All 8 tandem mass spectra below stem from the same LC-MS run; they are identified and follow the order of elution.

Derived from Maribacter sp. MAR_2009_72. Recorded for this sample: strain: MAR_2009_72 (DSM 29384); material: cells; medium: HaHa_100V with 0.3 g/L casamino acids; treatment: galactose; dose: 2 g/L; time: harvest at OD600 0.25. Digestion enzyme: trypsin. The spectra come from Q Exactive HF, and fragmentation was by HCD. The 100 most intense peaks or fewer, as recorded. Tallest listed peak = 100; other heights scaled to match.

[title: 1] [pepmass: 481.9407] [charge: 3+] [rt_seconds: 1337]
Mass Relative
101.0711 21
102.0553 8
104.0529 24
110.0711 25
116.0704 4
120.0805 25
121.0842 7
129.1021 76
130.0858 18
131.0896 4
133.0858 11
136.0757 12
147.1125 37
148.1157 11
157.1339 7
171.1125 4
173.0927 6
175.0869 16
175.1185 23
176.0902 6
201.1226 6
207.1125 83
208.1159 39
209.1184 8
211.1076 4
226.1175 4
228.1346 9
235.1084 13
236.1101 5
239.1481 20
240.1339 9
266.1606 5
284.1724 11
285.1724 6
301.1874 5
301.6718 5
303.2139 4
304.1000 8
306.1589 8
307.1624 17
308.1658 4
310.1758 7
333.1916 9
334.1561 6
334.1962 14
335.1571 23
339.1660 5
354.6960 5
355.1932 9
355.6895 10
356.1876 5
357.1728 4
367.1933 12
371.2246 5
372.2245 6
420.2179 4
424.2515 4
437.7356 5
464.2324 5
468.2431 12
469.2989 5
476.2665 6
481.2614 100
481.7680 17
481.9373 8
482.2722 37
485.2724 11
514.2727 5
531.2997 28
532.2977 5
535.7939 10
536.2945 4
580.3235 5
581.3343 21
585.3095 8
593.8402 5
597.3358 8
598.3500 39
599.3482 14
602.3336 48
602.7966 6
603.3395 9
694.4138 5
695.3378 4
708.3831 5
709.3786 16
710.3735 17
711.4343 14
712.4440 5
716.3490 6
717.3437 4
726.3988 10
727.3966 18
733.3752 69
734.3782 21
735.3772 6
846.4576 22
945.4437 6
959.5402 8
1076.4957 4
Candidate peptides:
1. KEVQLLMANNKR	very high
Chemical formula: C61H110N20O18S | Mass error: -1.7 ppm | Cleavages seen: 8 of 11 | Precursor neutral mass: 1442.800 Da
Peak annotations:
101.07	Q immonium
102.06	E immonium
104.05	M immonium
175.12	y(1)
240.13	b(2)-H2O
301.67	y(5)(2+)
303.21	y(2)
367.19	y(6)(2+)
468.24	b(4)-NH3
476.27	p-NH3(3+)
481.94	p(3+)
485.27	b(4)
514.27	y(4)-NH3
531.30	y(4)
535.79	y(9)-NH3(2+)
536.29	y(9)-NH3(2+) iso1
581.33	b(5)-NH3
585.31	y(5)-NH3
593.84	y(10)(2+)
598.35	b(5)
599.35	b(5) iso1
602.33	y(5)
603.34	y(5) iso1
694.41	b(6)-NH3
711.43	b(6)
712.44	b(6) iso1
716.35	y(6)-NH3
733.38	y(6)
734.38	y(6) iso1
735.38	y(6) iso2
846.46	y(7)
959.54	y(8)

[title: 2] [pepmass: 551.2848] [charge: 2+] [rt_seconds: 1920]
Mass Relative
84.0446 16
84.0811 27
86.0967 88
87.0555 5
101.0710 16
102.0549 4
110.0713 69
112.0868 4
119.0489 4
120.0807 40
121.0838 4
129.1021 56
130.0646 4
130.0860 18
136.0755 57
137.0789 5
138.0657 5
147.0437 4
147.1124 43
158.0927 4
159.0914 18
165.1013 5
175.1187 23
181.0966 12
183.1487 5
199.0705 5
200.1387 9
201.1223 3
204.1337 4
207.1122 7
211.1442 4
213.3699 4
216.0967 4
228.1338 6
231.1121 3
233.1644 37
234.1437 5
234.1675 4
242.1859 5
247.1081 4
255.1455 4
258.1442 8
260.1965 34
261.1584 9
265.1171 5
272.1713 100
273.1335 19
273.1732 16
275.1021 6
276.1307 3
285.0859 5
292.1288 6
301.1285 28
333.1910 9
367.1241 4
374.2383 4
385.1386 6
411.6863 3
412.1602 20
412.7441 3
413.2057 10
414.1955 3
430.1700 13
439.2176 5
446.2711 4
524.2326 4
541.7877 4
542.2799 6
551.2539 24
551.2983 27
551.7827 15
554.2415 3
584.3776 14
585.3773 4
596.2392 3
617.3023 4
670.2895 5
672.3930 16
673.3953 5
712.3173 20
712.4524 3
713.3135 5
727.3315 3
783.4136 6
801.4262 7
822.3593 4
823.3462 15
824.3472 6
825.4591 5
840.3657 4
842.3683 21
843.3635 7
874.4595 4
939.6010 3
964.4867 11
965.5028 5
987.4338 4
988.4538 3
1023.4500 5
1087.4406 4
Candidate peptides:
1. HYEPSLDIK	very high
Chemical formula: C50H76N12O16 | Mass error: +4.4 ppm | Cleavages seen: 6 of 8 | Precursor neutral mass: 1100.555 Da
Peak annotations:
84.04	E-H2O immonium
84.08	K-NH3 immonium
86.10	L/I immonium
102.05	E immonium
110.07	H immonium
129.10	y(1)-H2O
130.09	y(1)-NH3
136.08	Y immonium
137.08	Y immonium iso1
147.11	y(1)
201.12	internal-SL
242.19	y(2)-H2O
260.20	y(2)
273.13	a(2)
301.13	b(2)
412.16	b(3)-H2O
430.17	b(3)
542.28	p-H2O(2+)
596.24	b(5)-H2O
672.39	y(6)
673.40	y(6) iso1
727.33	b(6)
783.41	y(7)-H2O
801.43	y(7)
842.37	b(7)
964.49	y(8)
Probably co-isolated: IFQGTDYEK (2+, m/z 550.77): b(2) 261.16, y(3) 439.22, y(4) 554.24, y(6) 712.32, y(7) 840.37, y(8) 987.43

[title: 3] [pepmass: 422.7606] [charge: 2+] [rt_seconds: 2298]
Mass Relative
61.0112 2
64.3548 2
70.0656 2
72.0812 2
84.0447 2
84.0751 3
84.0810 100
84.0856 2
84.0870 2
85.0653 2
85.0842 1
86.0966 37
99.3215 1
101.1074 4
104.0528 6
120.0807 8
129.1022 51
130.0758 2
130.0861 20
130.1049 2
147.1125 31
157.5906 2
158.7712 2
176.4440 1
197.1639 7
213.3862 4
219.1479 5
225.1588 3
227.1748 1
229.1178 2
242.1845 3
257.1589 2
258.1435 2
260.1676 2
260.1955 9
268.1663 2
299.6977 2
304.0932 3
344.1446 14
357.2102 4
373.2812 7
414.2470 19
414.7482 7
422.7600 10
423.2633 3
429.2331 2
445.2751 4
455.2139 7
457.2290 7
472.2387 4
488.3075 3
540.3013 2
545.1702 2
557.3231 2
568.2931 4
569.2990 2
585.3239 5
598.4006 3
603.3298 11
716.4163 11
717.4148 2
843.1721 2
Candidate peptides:
1. KLDDLLK	very high
Chemical formula: C38H69N9O12 | Mass error: +0.1 ppm | Cleavages seen: 6 of 6 | Precursor neutral mass: 843.507 Da
Peak annotations:
84.08	K-NH3 immonium
86.10	L/I immonium
101.11	a(1)
129.10	y(1)-H2O
130.09	y(1)-NH3
130.10	y(1)-H2O iso1
147.11	y(1)
225.16	b(2)-NH3
227.17	internal-LL
229.12	internal-LD
242.18	b(2)
260.20	y(2)
344.14	internal-LDD
357.21	b(3)
373.28	y(3)
414.25	p-NH3(2+)
414.75	p-NH3(2+) iso1
422.76	p(2+)
423.26	p(2+) iso1
455.21	b(4)-NH3
457.23	internal-LDDL
472.24	b(4)
488.31	y(4)
568.29	b(5)-NH3
569.30	b(5)-NH3 iso1
585.32	b(5)
603.33	y(5)
716.42	y(6)
717.41	y(6) iso1

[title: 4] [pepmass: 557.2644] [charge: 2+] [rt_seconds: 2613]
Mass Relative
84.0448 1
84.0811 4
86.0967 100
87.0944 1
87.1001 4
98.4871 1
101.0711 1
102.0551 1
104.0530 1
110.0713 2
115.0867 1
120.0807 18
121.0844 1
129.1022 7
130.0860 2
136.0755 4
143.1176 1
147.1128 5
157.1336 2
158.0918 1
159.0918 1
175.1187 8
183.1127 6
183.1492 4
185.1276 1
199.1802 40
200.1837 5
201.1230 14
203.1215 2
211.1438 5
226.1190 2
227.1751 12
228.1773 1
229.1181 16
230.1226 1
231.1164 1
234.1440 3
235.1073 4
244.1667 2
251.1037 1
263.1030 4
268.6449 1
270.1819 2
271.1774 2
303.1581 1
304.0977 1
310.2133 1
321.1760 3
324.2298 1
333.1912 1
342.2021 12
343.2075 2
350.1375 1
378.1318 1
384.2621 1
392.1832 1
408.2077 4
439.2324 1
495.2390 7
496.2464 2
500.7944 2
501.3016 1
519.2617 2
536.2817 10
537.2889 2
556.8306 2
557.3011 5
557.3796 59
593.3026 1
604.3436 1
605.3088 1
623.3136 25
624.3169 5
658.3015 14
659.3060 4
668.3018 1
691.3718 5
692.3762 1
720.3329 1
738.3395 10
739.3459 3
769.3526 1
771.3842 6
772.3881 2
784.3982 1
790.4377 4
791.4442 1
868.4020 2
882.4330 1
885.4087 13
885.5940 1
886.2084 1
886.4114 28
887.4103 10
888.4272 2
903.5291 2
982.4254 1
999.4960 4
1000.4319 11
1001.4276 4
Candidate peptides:
1. IDFDSPTYR	very high
Chemical formula: C50H72N12O17 | Mass error: +0.4 ppm | Cleavages seen: 7 of 8 | Precursor neutral mass: 1112.514 Da
Peak annotations:
86.10	L/I immonium
87.10	L/I immonium iso1
120.08	F immonium
121.08	F immonium iso1
136.08	Y immonium
158.09	y(1)-NH3
175.12	y(1)
201.12	a(2)
229.12	b(2)
230.12	b(2) iso1
235.11	internal-DF-CO
263.10	internal-DF
268.64	y(4)(2+)
303.16	y(5)-H2O(2+)
378.13	internal-DFD
439.23	y(3)
536.28	y(4)
537.29	y(4) iso1
605.31	y(5)-H2O
623.31	y(5)
624.32	y(5) iso1
720.33	y(6)-H2O
738.34	y(6)
739.35	y(6) iso1
885.41	y(7)
982.43	y(8)-H2O
1000.43	y(8)
1001.43	y(8) iso1
Probably co-isolated: LLDIYSSSSK (2+, m/z 556.79): y(1) 147.11, b(2) 227.18, y(2) 234.14, y(3) 321.18, b(3) 342.20, y(4) 408.21, y(5) 495.24, y(6) 658.30, y(7) 771.38, y(8) 886.41, y(9) 999.50

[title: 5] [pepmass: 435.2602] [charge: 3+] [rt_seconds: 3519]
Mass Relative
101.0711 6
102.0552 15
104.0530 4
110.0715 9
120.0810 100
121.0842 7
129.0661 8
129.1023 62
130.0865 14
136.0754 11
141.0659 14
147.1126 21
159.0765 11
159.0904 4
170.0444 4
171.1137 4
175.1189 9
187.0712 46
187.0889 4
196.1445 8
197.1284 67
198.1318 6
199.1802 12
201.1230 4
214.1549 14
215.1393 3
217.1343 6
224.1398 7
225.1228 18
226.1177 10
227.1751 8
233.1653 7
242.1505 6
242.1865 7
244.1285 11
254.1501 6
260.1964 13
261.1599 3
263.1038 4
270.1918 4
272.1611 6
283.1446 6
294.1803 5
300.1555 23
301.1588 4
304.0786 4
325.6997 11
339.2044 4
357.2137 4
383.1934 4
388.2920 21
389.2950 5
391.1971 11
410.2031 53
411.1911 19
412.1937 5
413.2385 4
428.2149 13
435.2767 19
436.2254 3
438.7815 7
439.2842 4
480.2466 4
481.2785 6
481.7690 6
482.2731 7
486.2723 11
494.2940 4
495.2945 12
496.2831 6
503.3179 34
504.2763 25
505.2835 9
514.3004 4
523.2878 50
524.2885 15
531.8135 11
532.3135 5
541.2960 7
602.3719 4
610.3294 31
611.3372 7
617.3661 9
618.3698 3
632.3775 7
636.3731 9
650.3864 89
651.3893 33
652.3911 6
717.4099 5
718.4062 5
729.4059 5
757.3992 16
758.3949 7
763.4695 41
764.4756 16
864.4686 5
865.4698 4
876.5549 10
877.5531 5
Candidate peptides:
1. QLGEILFDKLK	very high
Chemical formula: C61H102N14O17 | Mass error: +3.1 ppm | Cleavages seen: 8 of 10 | Precursor neutral mass: 1302.759 Da
Peak annotations:
101.07	a(1)
102.06	E immonium
120.08	F immonium
121.08	F immonium iso1
129.10	y(1)-H2O
130.09	y(1)-NH3
147.11	y(1)
159.08	internal-GE-CO
171.11	internal-LG
187.07	internal-GE
199.18	internal-IL-CO
214.15	a(2)
224.14	b(2)-H2O
225.12	b(2)-NH3
227.18	internal-IL
233.17	internal-LF-CO
242.15	b(2)
242.19	y(2)-H2O
244.13	internal-DK
260.20	y(2)
261.16	internal-LF
263.10	internal-FD
300.16	internal-LGE
301.16	internal-LGE iso1
325.70	y(5)(2+)
357.21	internal-DKL
388.29	y(3)
389.30	y(3) iso1
391.20	internal-FDK
410.20	b(4)-H2O
411.19	b(4)-NH3
412.19	b(4)-NH3 iso1
413.24	internal-LGEI
428.21	b(4)
438.78	y(7)(2+)
439.28	y(7)(2+) iso1
494.29	y(8)-H2O(2+)
503.32	y(4)
523.29	b(5)-H2O
524.29	b(5)-H2O iso1
531.81	y(9)(2+)
532.31	y(9)(2+) iso1
541.30	b(5)
632.38	y(5)-H2O
636.37	b(6)-H2O
650.39	y(5)
651.39	y(5) iso1
652.39	y(5) iso2
763.47	y(6)
764.48	y(6) iso1
876.55	y(7)
877.55	y(7) iso1

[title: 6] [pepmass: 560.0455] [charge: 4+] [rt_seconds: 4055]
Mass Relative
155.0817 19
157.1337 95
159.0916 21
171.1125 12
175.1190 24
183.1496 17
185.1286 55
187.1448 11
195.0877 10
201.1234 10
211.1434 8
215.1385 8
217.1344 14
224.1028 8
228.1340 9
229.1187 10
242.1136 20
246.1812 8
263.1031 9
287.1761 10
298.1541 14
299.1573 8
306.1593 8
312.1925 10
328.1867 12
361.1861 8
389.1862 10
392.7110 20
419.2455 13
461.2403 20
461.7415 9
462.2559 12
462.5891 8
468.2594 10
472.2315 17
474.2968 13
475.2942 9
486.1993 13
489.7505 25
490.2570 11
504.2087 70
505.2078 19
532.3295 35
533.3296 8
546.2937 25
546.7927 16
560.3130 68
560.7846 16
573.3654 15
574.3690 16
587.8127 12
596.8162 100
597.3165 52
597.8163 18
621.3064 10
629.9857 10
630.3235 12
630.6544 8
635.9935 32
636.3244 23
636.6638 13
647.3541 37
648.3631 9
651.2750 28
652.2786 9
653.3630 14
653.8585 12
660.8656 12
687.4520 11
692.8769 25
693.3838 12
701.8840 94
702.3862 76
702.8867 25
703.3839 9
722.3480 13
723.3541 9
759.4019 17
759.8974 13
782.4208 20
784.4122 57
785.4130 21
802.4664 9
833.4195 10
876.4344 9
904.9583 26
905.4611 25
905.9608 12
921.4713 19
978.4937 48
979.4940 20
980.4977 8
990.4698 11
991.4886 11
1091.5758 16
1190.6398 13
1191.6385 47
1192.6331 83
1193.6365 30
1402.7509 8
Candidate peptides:
1. AIFPGSFDPLTLGHHDIIMR	very high
Chemical formula: C103H157N27O27S | Mass error: +2.9 ppm | Cleavages seen: 16 of 19 | Precursor neutral mass: 2236.153 Da
Peak annotations:
155.08	internal-PG
157.13	a(2)
171.11	internal-LG
175.12	y(1)
183.15	internal-PL-CO
185.13	b(2)
187.14	internal-LT-CO
195.09	internal-GH
201.12	internal-DI-CO
211.14	internal-PL
215.14	internal-LT
224.10	internal-PGS-H2O
229.12	internal-DI
242.11	internal-PGS
263.10	internal-FD
306.16	y(2)
312.19	internal-PLT
392.71	y(6)(2+)
419.25	y(3)
461.24	y(7)(2+)
461.74	y(7)(2+) iso1
468.26	y(12)(3+)
489.75	y(8)(2+)
490.26	y(8)(2+) iso1
504.21	internal-PGSFD
505.21	internal-PGSFD iso1
532.33	y(4)
533.33	y(4) iso1
546.29	y(9)(2+)
546.79	y(9)(2+) iso1
587.81	y(10)-H2O(2+)
596.82	y(10)(2+)
597.32	y(10)(2+) iso1
597.82	y(10)(2+) iso2
635.99	y(17)(3+)
636.32	y(17)(3+) iso1
636.66	y(17)(3+) iso2
647.35	y(5)
648.36	y(5) iso1
653.36	y(11)(2+)
653.86	y(11)(2+) iso1
692.88	y(12)-H2O(2+)
693.38	y(12)-H2O(2+) iso1
701.88	y(12)(2+)
702.39	y(12)(2+) iso1
702.89	y(12)(2+) iso2
703.38	y(12)(2+) iso3
759.40	y(13)(2+)
759.90	y(13)(2+) iso1
784.41	y(6)
785.41	y(6) iso1
904.96	y(16)(2+)
905.46	y(16)(2+) iso1
905.96	y(16)(2+) iso2
921.47	y(7)
978.49	y(8)
979.49	y(8) iso1
980.50	y(8) iso2
1091.58	y(9)
1192.63	y(10)
1193.64	y(10) iso1
1402.75	y(12)

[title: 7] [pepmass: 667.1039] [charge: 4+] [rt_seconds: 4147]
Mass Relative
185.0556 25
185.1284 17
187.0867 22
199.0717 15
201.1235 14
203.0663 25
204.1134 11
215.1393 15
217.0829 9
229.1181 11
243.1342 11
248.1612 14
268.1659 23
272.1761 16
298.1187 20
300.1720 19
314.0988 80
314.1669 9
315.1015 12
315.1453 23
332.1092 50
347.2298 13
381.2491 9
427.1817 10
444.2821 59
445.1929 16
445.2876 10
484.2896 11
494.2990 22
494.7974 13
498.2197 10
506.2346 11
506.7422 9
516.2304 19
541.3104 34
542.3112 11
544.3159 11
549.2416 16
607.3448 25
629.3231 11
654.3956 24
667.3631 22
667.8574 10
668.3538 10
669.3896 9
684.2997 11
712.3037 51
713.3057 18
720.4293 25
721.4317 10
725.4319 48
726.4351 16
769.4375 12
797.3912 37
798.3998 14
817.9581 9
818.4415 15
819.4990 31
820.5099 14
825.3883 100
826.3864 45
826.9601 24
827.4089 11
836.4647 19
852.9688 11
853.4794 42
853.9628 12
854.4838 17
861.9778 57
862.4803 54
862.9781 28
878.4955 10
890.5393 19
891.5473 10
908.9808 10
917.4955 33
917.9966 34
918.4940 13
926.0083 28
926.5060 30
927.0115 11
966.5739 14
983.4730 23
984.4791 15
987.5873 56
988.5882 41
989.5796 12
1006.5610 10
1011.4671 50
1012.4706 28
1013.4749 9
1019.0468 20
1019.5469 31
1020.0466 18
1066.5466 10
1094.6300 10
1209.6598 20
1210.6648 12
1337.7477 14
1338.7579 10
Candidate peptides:
1. DSELALWQANTVKDQLQALGHTVK	very high
Chemical formula: C117H189N33O38 | Mass error: -0.2 ppm | Cleavages seen: 17 of 23 | Precursor neutral mass: 2664.386 Da
Peak annotations:
185.06	b(2)-H2O
185.13	internal-LA
199.07	internal-SE-H2O
201.12	internal-TV
203.07	b(2)
215.14	internal-EL-CO
217.08	internal-SE
243.13	internal-EL
272.18	internal-LW-CO
300.17	internal-LW
314.10	b(3)-H2O
315.10	b(3)-H2O iso1
315.15	internal-WQ
332.11	b(3)
347.23	y(3)
427.18	b(4)-H2O
445.19	b(4)
484.29	y(4)
498.22	b(5)-H2O
516.23	b(5)
541.31	y(5)
542.31	y(5) iso1
654.40	y(6)
725.43	y(7)
726.44	y(7) iso1
769.44	y(14)(2+)
797.39	b(7)-H2O
798.40	b(7)-H2O iso1
836.46	y(8)-NH3
852.97	y(16)-H2O(2+)
861.98	y(16)(2+)
862.48	y(16)(2+) iso1
862.98	y(16)(2+) iso2
917.50	y(17)-NH3(2+)
918.00	y(17)-NH3(2+) iso1
918.49	y(17)-NH3(2+) iso2
926.01	y(17)(2+)
926.51	y(17)(2+) iso1
927.01	y(17)(2+) iso2
966.57	y(9)
1019.05	y(18)(2+)
1019.55	y(18)(2+) iso1
1020.05	y(18)(2+) iso2
1094.63	y(10)
1209.66	y(11)
1210.66	y(11) iso1
1337.75	y(12)
1338.76	y(12) iso1
Probably co-isolated: RYDNYIWPAVLYPVTK (3+, m/z 666.69): y(2) 248.16, y(4) 444.28, b(4) 549.24, y(5) 607.34, b(5) 712.30, y(6) 720.43, y(7) 819.50, b(6) 825.39, y(8) 890.54, y(9) 987.59, b(7) 1011.47

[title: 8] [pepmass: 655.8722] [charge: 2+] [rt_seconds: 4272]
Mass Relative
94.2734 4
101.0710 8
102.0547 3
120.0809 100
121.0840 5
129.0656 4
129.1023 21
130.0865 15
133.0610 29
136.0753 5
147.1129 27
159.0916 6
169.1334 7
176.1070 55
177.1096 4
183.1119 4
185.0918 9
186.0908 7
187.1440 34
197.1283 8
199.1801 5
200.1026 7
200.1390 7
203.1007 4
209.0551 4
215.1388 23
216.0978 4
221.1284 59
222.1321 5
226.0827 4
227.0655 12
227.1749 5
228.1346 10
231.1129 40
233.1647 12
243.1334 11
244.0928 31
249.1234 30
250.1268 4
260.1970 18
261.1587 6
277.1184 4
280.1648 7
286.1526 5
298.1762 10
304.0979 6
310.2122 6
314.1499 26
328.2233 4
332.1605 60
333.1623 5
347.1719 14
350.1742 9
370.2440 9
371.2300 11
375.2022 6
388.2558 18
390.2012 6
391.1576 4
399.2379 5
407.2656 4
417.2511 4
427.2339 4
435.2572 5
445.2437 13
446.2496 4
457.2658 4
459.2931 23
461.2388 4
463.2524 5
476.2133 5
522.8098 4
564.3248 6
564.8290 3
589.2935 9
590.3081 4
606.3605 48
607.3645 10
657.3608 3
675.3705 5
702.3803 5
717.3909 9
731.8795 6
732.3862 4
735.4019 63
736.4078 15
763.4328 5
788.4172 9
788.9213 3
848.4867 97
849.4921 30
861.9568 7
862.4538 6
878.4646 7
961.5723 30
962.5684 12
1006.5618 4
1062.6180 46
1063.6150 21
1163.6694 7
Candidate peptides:
1. FTTLLEFAQLK	very high
Chemical formula: C63H99N13O17 | Mass error: +1.3 ppm | Cleavages seen: 10 of 10 | Precursor neutral mass: 1309.730 Da
Peak annotations:
101.07	Q immonium
102.05	E immonium
120.08	F immonium
121.08	F immonium iso1
129.10	y(1)-H2O
130.09	y(1)-NH3
147.11	y(1)
185.09	internal-TT-H2O
187.14	internal-TL-CO
197.13	internal-TL-H2O
199.18	internal-LL-CO
200.10	internal-AQ
203.10	internal-TT
215.14	internal-TL
221.13	a(2)
222.13	a(2) iso1
227.17	internal-LL
231.11	b(2)-H2O
243.13	internal-LE
249.12	b(2)
250.13	b(2) iso1
260.20	y(2)
277.12	internal-EF
310.21	internal-TLL-H2O
328.22	internal-TLL
332.16	b(3)-H2O
333.16	b(3)-H2O iso1
347.17	internal-FAQ
350.17	b(3)
370.24	y(3)-H2O
371.23	y(3)-NH3
388.26	y(3)
390.20	internal-LEF
435.26	a(4)
445.24	b(4)-H2O
446.25	b(4)-H2O iso1
457.27	internal-TLLE
459.29	y(4)
461.24	internal-LEFA
463.25	b(4)
476.21	internal-EFAQ
522.81	y(9)-H2O(2+)
606.36	y(5)
607.36	y(5) iso1
717.39	y(6)-H2O
735.40	y(6)
736.41	y(6) iso1
848.49	y(7)
849.49	y(7) iso1
961.57	y(8)
962.57	y(8) iso1
1062.62	y(9)
1063.62	y(9) iso1
1163.67	y(10)